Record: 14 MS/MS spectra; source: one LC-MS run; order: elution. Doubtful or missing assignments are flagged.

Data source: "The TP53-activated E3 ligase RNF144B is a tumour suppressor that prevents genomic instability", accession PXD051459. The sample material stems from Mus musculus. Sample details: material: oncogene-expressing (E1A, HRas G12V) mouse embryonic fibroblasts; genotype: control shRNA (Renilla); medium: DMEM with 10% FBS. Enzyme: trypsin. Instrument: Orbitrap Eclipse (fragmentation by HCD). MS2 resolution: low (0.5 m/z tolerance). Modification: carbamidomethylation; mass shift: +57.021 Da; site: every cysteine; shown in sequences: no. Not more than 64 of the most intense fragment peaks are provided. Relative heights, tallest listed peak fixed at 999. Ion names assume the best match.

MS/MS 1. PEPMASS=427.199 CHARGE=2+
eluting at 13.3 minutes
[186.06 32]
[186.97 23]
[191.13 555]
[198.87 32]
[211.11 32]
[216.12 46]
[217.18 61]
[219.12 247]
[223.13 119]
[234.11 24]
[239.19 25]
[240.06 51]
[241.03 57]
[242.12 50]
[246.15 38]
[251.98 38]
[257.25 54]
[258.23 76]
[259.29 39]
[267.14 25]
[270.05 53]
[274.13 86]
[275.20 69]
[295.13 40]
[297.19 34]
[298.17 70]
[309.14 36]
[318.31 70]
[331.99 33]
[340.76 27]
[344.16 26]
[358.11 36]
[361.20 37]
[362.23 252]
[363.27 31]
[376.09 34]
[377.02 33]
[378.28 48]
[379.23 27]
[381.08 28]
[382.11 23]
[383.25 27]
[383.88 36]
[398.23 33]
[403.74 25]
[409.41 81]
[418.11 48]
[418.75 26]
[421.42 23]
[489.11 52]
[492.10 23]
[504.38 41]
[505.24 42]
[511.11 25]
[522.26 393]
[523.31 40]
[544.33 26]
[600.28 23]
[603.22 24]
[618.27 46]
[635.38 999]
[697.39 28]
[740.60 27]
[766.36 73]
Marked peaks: 275.20 -> y2 +QK, 362.23 -> y3 +S, 522.26 -> y4 +C, 635.38 -> y5 +L, 766.36 -> y6 +M, 219.12 -> b2 +SM, 505.24 -> y4-NH3, 618.27 -> y5-NH3, 191.13 -> a2, 363.27 -> y3+i, 523.31 -> y4+i
Candidate sequences:
- SMLCSQK 0.98
PTMs: only the fixed ones
Bonds covered: 5 of 6
Protein match: DNA repair protein RAD50 (Rad50, P70388)
Position in protein: 99-105
Order not shown by the fragments: Q6-K7

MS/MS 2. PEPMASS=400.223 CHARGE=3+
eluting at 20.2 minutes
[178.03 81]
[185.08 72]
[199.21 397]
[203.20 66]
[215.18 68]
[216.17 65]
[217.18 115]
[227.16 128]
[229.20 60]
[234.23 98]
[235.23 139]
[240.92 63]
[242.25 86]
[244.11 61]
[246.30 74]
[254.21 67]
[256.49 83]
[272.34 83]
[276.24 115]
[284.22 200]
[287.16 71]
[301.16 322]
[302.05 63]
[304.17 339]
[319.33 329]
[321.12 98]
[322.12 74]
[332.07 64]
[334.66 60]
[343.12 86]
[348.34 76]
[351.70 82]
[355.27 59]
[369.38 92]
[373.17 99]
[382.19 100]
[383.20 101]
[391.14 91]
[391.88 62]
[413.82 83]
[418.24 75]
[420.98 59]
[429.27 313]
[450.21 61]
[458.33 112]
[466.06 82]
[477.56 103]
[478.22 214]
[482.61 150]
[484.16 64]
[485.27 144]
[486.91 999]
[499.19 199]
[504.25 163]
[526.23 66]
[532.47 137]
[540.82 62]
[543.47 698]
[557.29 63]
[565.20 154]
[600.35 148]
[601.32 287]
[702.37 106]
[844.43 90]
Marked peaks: 246.30 -> y2 +AR, 244.11 -> y5^2 +LAG, 601.32 -> y6 +N, 301.16 -> y6^2, 199.21 -> b2 +TP, 499.19 -> b6, 477.56 -> b11^2
Candidate sequences:
- TPAASAVNLAGAR 0.45
- SFSRSFNLIK 0.20
The fragments do not clearly separate these candidates.

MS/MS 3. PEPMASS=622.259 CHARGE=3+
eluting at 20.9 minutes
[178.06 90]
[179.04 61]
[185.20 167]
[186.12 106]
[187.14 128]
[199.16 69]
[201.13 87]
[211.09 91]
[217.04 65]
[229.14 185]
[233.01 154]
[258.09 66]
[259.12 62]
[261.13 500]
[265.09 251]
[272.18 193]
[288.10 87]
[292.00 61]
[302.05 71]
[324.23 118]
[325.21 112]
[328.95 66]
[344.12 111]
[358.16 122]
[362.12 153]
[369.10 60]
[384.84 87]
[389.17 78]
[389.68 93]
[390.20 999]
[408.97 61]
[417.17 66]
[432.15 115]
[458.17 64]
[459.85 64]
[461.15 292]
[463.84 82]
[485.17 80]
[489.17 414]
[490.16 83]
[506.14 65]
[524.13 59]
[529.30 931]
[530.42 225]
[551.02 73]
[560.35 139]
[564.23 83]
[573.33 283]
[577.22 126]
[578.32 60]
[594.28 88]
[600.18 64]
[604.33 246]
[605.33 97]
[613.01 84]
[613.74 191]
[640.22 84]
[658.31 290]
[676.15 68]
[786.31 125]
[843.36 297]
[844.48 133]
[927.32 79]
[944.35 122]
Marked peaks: 272.18 -> y2 +PR, 529.30 -> y4 +PC, 658.31 -> y5 +E, 786.31 -> y6 +Q, 843.36 -> y7 +G, 944.35 -> y8 +T, 187.14 -> b2 +AD, 302.05 -> b3 +D, 389.17 -> b4 +S, 676.15 -> b7 +ASE, 461.15 -> b10^2 +ASS, 604.33 -> b13^2 +TGQ, 927.32 -> y8-NH3, 432.15 -> y3 or a5, 530.42 -> y4+i, 844.48 -> y7+i
Candidate sequences:
- ADDSASEASSTGQEPCPR 0.99
PTMs: only the fixed ones
Bonds covered: 10 of 17
Protein match: Kelch domain-containing protein 4 (Klhdc4, Q921I2)
Position in protein: 415-432
Order not shown by the fragments: A1-D2, A5-E7, A8-S10, P15-C16, P17-R18

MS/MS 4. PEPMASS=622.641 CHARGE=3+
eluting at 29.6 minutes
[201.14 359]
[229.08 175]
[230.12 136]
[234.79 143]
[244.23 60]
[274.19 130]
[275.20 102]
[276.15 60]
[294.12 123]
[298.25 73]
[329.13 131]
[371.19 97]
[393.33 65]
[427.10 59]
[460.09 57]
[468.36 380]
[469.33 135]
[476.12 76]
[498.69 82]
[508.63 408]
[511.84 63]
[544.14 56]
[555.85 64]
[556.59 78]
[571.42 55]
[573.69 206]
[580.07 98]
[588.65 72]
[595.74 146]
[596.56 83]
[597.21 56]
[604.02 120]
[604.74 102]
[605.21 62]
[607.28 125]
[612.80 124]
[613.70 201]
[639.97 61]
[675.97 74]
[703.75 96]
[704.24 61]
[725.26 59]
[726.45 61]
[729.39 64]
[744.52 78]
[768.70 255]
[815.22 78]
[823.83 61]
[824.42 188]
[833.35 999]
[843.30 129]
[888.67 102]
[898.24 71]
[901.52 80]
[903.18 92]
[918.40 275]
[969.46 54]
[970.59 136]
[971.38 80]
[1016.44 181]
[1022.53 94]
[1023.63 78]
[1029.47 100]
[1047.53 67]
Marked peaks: 274.19 -> y2 +VR, 371.19 -> y3 +P, 468.36 -> y4 +P, 234.79 -> y4^2, 725.26 -> y6 +EQ, 1022.53 -> y9 +PAE, 511.84 -> y9^2, 703.75 -> y12^2 +ERV, 768.70 -> y13^2 +E, 833.35 -> y14^2 +E, 201.14 -> b2 +AE, 744.52 -> b6, 843.30 -> b7 +V, 888.67 -> y15-H2O^2, 726.45 -> b6-H2O, 469.33 -> y4+i, 1023.63 -> y9+i
Candidate sequences:
- AEEEERVPAEEQPPVR selected as M+1 0.90
PTMs: none
Bonds covered: 9 of 15
Order not shown by the fragments: A1-E2, E5-R6, P8-E10, E11-Q12, V15-R16

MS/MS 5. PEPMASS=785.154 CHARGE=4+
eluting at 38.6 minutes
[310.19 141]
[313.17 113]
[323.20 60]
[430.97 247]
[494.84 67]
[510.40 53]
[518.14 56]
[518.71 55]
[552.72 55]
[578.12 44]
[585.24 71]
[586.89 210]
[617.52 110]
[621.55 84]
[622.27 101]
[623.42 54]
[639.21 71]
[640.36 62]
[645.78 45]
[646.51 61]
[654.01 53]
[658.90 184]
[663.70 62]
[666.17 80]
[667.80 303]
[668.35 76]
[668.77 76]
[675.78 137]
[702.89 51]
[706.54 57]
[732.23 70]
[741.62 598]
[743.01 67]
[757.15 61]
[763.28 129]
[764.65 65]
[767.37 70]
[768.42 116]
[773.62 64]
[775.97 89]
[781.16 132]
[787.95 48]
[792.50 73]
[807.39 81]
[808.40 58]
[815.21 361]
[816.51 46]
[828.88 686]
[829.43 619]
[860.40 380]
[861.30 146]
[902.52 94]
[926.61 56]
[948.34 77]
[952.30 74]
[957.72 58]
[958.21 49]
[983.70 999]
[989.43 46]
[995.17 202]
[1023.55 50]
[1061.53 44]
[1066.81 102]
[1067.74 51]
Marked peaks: 666.17 -> y6, 763.28 -> y7 +P, 860.40 -> y8 +P, 430.97 -> y8^2, 586.89 -> y11^2 +PSK, 741.62 -> y14^2 +PPD, 902.52 -> y17^2 +PPQ, 617.52 -> b12^2, 667.80 -> b13^2 +T, 828.88 -> b16^2 +PPQ, 983.70 -> b19^2 +PPD, 1066.81 -> b21-H2O^2, 861.30 -> y8+i
Candidate sequences:
- GRRPTTPAPTPTTPPQPPDPSKPPPGPMQH 0.90
PTMs: none
Bonds covered: 7 of 29
Protein match: E3 ubiquitin-protein ligase PPP1R11 (Ppp1r11, A5A4Y9)
Position in protein: 102-131
Order not shown by the fragments: G1-T12, P14-Q16, P17-D19, P20-K22, P25-H30

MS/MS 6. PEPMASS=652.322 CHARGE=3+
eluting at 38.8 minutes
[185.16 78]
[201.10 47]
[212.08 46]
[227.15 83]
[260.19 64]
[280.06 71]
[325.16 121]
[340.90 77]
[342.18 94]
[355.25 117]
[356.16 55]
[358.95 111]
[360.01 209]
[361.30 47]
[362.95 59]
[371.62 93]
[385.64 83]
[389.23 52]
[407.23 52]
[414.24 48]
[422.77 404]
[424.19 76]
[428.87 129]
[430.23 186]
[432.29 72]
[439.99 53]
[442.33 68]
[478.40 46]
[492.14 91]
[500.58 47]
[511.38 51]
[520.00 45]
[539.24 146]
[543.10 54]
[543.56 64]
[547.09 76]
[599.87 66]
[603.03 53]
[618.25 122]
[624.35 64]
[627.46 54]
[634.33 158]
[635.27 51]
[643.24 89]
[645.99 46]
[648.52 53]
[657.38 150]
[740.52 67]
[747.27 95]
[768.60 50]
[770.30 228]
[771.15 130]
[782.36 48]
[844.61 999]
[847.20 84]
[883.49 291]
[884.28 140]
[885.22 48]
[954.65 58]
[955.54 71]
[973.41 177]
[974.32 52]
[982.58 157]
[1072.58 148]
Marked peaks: 432.29 -> y3 +EQR, 618.25 -> y5 +AD, 747.27 -> y6 +E, 844.61 -> y7 +P, 422.77 -> y7^2, 973.41 -> y8 +E, 1072.58 -> y9 +V, 657.38 -> b5, 770.30 -> b6 +I, 385.64 -> b6^2, 883.49 -> b7 +L, 442.33 -> b7^2, 982.58 -> b8 +V, 492.14 -> b8^2, 771.15 -> b6+i, 974.32 -> y8+i
Candidate sequences:
- ERQENILVEPEADEQR 0.99
PTMs: none
Bonds covered: 8 of 15
Protein match: DNA replication complex GINS protein SLD5 (Gins4, Q99LZ3)
Position in protein: 177-192
Order not shown by the fragments: E1-N5, A12-D13, E14-R16

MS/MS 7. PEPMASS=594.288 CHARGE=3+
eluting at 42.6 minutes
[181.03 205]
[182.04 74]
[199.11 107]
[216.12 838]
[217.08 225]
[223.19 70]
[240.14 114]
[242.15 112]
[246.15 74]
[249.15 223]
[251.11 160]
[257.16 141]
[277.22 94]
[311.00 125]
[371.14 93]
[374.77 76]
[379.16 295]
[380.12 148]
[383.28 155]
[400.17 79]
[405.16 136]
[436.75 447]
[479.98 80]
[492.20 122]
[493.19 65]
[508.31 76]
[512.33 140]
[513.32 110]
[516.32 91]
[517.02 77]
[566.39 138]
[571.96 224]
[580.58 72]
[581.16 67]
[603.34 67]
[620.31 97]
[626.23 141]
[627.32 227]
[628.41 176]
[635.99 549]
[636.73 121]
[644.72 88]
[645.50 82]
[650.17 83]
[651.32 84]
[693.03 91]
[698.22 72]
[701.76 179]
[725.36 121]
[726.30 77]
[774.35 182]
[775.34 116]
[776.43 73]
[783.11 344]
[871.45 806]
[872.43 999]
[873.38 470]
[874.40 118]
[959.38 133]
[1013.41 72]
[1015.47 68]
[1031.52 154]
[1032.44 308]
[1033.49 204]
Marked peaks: 181.03 -> y3^2 +EGR, 872.43 -> y8, 436.75 -> y8^2, 1032.44 -> y9 +C, 517.02 -> y9^2, 581.16 -> y10^2 +E, 783.11 -> y13^2 +LYQ, 216.12 -> b2 +SQ, 492.20 -> b4 +LY, 620.31 -> b5 +Q, 1015.47 -> y9-NH3, 199.11 -> b2-NH3, 603.34 -> b5-NH3, 701.76 -> b12-H2O^2, 873.38 -> y8+i, 1033.49 -> y9+i
Candidate sequences:
- SQLYQECVLAEVEGR 0.80

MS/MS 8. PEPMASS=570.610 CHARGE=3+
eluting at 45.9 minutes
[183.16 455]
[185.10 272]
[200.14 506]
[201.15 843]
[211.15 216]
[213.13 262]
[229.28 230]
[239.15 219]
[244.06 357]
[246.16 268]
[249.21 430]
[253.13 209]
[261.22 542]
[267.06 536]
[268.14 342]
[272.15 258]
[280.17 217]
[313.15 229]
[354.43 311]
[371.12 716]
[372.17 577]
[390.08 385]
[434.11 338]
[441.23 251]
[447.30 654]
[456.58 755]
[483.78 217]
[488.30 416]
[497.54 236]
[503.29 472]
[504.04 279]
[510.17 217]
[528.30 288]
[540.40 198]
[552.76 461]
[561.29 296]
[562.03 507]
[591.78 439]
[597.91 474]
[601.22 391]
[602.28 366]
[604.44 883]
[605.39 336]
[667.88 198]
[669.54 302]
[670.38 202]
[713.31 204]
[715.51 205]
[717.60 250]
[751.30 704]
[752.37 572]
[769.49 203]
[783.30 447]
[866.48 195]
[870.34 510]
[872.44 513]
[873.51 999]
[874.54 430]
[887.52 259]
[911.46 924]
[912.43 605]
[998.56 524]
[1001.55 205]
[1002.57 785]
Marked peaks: 246.16 -> y2 +VK, 783.30 -> y6, 870.34 -> y7 +S, 998.56 -> y9 +GA, 591.78 -> y11^2 +PS, 200.14 -> b2 +AQ, 313.15 -> b3 +I, 528.30 -> b5 +TN, 769.49 -> b8 +PSG, 510.17 -> b5-H2O
Candidate sequences:
- AQITNPSGASTECFVK 0.99
PTMs: only the fixed ones
Bonds covered: 8 of 15
Protein match: Filamin-B (Flnb, Q80X90)
Position in protein: 1268-1283
Order not shown by the fragments: A1-Q2, T4-N5, P6-S7, T11-F14, V15-K16

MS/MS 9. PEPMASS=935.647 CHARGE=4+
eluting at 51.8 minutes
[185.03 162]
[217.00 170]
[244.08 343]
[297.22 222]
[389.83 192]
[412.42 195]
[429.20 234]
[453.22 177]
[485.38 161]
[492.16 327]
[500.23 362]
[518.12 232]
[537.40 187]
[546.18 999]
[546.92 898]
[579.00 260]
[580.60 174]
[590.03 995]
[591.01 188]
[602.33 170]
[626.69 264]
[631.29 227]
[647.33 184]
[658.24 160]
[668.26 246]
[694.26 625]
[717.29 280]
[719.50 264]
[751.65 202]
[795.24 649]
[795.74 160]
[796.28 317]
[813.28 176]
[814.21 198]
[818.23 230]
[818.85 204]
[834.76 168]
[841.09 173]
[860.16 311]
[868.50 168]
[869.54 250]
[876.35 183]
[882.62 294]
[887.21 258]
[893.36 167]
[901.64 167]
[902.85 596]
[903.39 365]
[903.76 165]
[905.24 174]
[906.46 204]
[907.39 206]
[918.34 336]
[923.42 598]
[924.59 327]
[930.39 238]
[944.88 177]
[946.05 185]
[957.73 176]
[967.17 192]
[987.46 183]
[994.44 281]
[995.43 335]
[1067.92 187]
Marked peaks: 492.16 -> y4, 694.26 -> y6 +DS, 795.24 -> y7 +T, 923.42 -> y8 +Q, 994.44 -> y9 +A, 546.18 -> y10^2 +P, 217.00 -> b2 +ES, 518.12 -> b5 +DDA, 631.29 -> b6 +L, 813.28 -> b8-H2O, 924.59 -> y8+i
Candidate sequences:
- ESDDALTVNEETSEESHQMEGSGVSPAQTDSTSER 0.90
PTMs: none
Bonds covered: 9 of 34
Protein match: Serine/threonine-protein phosphatase 4 regulatory subunit 2 (Ppp4r2, Q0VGB7)
Position in protein: 330-364
Order not shown by the fragments: E1-S2, D3-A5, T7-S25, D30-S31, T32-R35

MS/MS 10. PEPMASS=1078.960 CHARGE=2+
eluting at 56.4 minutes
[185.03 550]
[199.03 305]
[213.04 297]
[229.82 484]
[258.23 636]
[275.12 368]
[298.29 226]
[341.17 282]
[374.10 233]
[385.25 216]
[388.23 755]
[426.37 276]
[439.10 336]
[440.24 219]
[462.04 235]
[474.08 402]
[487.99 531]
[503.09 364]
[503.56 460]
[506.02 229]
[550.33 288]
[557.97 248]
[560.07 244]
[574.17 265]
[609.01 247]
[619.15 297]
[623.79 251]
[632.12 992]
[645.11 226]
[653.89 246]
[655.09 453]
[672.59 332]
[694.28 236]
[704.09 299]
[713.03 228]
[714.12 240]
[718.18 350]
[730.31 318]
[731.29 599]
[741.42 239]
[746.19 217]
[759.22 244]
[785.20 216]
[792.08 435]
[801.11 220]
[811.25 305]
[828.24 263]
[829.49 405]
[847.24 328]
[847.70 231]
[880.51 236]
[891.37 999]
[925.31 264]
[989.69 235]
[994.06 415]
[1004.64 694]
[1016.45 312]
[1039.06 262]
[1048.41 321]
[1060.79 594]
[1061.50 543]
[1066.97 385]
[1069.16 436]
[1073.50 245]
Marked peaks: 275.12 -> y2 +QK, 388.23 -> y3 +I, 503.09 -> y4 +D, 632.12 -> y5 +E, 731.29 -> y6 +V, 891.37 -> y7 +C, 1004.64 -> y8 +L, 229.82 -> b2 +DN, 474.08 -> b4 +ED, 1073.50 -> y9-H2O, 213.04 -> b2-NH3, 341.17 -> b3-H2O, 759.22 -> b7-H2O, 847.24 -> b8-NH3
Candidate sequences:
- DNEDESSSTTSLCVEDIQK 0.99
PTMs: only the fixed ones
Bonds covered: 9 of 18
Protein match: Lymphocyte-specific helicase (Hells, Q60848)
Position in protein: 140-158
Order not shown by the fragments: D1-N2, E3-D4, E5-S11, Q18-K19

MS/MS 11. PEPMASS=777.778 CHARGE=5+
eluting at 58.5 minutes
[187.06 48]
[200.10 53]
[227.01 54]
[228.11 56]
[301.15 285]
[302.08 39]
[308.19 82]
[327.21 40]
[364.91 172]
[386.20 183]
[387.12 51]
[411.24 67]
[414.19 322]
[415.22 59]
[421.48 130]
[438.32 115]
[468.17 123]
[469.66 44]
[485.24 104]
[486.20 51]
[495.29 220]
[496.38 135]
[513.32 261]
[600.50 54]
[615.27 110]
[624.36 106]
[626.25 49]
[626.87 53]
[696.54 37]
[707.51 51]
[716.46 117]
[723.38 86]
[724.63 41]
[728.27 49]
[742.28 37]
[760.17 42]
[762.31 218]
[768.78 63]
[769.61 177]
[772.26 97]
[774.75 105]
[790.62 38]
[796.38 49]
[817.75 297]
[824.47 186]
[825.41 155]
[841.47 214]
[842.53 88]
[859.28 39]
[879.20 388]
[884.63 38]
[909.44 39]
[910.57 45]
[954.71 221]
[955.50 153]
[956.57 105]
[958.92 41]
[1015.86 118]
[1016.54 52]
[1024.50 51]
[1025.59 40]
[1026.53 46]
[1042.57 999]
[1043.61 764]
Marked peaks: 696.54 -> y6, 859.28 -> y7 +Y, 909.44 -> y17^2, 958.92 -> y18^2 +V, 723.38 -> y20^3 +SY, 817.75 -> y23^3 +PEG, 879.20 -> y25^3 +PS, 1015.86 -> y29^3, 615.27 -> b5, 308.19 -> b5^2, 728.27 -> b6 +L, 364.91 -> b6^2, 841.47 -> b7 +L, 421.48 -> b7^2, 513.32 -> b9^2 +PS, 824.47 -> b7-NH3, 842.53 -> b7+i
Candidate sequences:
- RSFSHLLPSPEPSPEGSYVGQHSQGLGGHYADSYLK 0.90
PTMs: none
Bonds covered: 11 of 35
Order not shown by the fragments: R1-H5, P8-S9, P10-E11, P12-S13, P14-G16, S17-Y18, G20-H29, A31-K36

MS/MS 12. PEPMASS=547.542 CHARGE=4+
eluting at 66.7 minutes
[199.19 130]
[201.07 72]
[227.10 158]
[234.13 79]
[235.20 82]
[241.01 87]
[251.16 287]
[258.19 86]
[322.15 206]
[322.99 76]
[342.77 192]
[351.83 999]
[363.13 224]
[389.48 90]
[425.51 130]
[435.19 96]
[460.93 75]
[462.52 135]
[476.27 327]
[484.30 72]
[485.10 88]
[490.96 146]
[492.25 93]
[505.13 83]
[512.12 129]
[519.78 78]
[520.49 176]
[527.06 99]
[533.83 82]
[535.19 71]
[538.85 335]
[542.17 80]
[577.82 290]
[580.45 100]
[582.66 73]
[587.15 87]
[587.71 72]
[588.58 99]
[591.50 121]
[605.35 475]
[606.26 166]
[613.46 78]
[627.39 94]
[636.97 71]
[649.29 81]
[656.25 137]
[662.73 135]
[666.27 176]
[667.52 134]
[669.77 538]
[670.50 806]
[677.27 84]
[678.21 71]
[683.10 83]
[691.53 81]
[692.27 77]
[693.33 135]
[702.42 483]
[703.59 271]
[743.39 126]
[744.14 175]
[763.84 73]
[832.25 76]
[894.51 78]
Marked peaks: 363.13 -> y3 +SEK, 476.27 -> y4 +I, 605.35 -> y5 +E, 702.42 -> y6 +P, 351.83 -> y6^2, 763.84 -> y13^2, 251.16 -> b2 +LH, 322.15 -> b3 +A, 435.19 -> b4 +I, 484.30 -> b9^2, 669.77 -> b12^2 +EIE, 743.39 -> b13^2 +F, 258.19 -> y2-H2O, 606.26 -> y5+i, 703.59 -> y6+i
Candidate sequences:
- LHAIINPAHEIEFPEISEK 0.99
PTMs: none
Bonds covered: 10 of 18
Protein match: Dual specificity protein kinase TTK (Ttk, P35761)
Position in protein: 743-761
Order not shown by the fragments: L1-H2, I5-N6, P7-H9, E10-E12, S17-K19

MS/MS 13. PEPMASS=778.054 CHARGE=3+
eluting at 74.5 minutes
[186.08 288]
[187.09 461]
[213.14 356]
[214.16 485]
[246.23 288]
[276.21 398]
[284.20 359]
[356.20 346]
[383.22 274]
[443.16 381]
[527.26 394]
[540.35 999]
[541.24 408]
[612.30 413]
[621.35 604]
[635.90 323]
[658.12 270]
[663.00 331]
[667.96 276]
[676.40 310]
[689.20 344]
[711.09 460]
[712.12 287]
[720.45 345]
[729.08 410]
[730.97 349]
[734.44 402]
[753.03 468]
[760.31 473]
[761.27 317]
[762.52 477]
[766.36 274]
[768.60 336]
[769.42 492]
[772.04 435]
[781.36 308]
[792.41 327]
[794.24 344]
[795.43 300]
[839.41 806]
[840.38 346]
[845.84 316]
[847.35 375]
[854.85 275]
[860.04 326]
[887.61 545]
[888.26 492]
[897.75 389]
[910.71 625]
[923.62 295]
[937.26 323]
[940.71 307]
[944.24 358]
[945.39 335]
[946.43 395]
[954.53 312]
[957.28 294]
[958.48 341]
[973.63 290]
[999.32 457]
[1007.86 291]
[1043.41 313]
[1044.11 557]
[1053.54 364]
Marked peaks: 246.23 -> y2 +AR, 689.20 -> y6, 760.31 -> y7 +A, 847.35 -> y8 +S, 753.03 -> y13^2, 214.16 -> b2 +RG, 540.35 -> b10^2, 1044.11 -> b19^2, 186.08 -> a2
Candidate sequences:
- RGASVNSRNHYGWSALMQAAR 0.99
PTMs: none
Bonds covered: 7 of 20
Protein match: Ankyrin repeat and SAM domain-containing protein 6 (Anks6, Q6GQX6)
Position in protein: 91-111
Order not shown by the fragments: R1-G2, A3-R8, N9-H10, Y11-W13, L16-A19, A20-R21

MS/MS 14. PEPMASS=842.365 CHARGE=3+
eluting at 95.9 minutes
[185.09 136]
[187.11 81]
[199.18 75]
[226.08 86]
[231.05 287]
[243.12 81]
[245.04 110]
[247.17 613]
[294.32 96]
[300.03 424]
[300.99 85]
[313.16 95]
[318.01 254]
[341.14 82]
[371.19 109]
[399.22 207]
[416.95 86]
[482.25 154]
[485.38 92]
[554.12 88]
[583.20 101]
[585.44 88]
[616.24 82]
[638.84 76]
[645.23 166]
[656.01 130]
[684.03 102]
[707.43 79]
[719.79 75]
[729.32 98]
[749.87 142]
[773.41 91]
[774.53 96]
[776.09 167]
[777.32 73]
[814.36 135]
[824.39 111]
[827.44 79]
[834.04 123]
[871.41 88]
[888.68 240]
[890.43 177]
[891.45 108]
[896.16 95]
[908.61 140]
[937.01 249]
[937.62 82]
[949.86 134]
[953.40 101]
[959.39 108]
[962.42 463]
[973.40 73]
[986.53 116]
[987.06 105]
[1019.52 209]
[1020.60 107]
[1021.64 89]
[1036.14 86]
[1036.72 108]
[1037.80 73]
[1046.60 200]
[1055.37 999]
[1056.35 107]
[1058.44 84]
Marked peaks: 294.32 -> y2 +FK, 482.25 -> y4 +GM, 645.23 -> y5 +Y, 890.43 -> y7 +NM, 1019.52 -> y8 +E, 774.53 -> y12^2, 888.68 -> y14^2 +LD, 962.42 -> y15^2 +F, 1055.37 -> y16^2 +W, 231.05 -> b2 +DD, 318.01 -> b3 +S, 416.95 -> b4 +V, 300.03 -> b3-H2O, 891.45 -> y7+i, 1020.60 -> y8+i
Candidate sequences:
- DDSVWFLDHDYLENMYGMFK 0.99
PTMs: none
Bonds covered: 11 of 19
Protein match: 26S proteasome non-ATPase regulatory subunit 7 (Psmd7, P26516)
Position in protein: 64-83
Order not shown by the fragments: L7-D8, H9-L12, N14-M15, G17-M18, F19-K20